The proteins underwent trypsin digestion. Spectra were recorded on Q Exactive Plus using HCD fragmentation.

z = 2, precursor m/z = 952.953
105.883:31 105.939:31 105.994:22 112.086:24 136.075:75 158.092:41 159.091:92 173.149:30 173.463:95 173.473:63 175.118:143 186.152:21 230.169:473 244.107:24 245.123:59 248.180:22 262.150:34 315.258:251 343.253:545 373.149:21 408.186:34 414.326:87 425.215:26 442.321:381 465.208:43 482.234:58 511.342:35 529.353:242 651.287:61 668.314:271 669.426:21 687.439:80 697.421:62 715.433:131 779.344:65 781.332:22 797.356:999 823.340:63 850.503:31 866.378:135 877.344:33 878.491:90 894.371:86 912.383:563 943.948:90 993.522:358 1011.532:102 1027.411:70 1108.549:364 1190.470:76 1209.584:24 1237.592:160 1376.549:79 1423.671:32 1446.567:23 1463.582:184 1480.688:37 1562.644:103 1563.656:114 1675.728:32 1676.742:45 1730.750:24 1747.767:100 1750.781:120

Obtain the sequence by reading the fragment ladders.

The 2+ precursor ion, m/z 952.953, has neutral mass 1903.891 Da.

The y series goes from the C-terminus, and its starting value is water plus a proton (19.018):
y1 175.118: +156.100 = R
y2 262.150: +87.032 = S
y3 425.215: +163.065 = Y
y4 482.234: +57.019 = G
y5 668.314: +186.080 = W
y6 797.356: +129.042 = E
y7 912.383: +115.027 = perhaps D
y8 1027.411: +115.028 = D
y9 1190.470: +163.059 = Y
y10 1376.549: +186.079 = W
y11 1463.582: +87.033 = S
y12 1562.644: +99.062 = V
Subtract the last y ion from the whole peptide (MH+): 342.25 = L/I with the terminal +229.16

b ladder (N-terminus first), start = proton (1.007):
b1 343.253: +342.246 = L/I with the terminal +229.16
b2 442.321: +99.068 = V
b3 529.353: +87.032 = S
b4 715.433: +186.080 = W
b5 878.491: +163.058 = Y
b6 993.522: +115.031 = D
b7 1108.549: +115.027 = perhaps D
b8 1237.592: +129.043 = E
b9 1423.671: +186.079 = W
b10 1480.688: +57.017 = G
Delta mass, final b ion to full peptide (MH+ minus water): 406.20 = unidentified residues

Partial sequence: [TMT6plex]-LVSWYD[115.027]EWGYSR. Each L may be isoleucine.

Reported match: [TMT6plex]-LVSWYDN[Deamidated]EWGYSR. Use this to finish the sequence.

- N[Deamidated]: calculated 115.027, observed 115.027
Peptide mass: 1903.894 Da (calculated).

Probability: 0.99
Annotated peaks:
y1 +R	175.118
y2 +S	262.150
y3 +Y	425.215
y4 +G	482.234
y5 +W	668.314
y6 +E	797.356
y7 +N[Deamidated]	912.383
y8 +D	1027.411
y9 +Y	1190.470
y10 +W	1376.549
y11 +S	1463.582
y12 +V	1562.644
b1 +[TMT6plex]-L	343.253
b2 +V	442.321
b3 +S	529.353
b4 +W	715.433
b5 +Y	878.491
b6 +D	993.522
b7 +N[Deamidated]	1108.549
b8 +E	1237.592
b9 +W	1423.671
b10 +G	1480.688
y1-NH3	158.092
y2-NH3	245.123
y3-NH3	408.186
y4-NH3	465.208
y5-NH3	651.287
y6-H2O	779.344
y7-H2O	894.371
y11-NH3	1446.567
b3-H2O	511.342
b4-H2O	697.421
a1	315.258
a2	414.326
a4	687.439
a5	850.503
precursor-H2O++	943.948
int WG	244.107
int EWG	373.149
immonium R-NH3	112.086
immonium Y	136.075
immonium W	159.091
intact tag	230.169
y12 13C	1563.656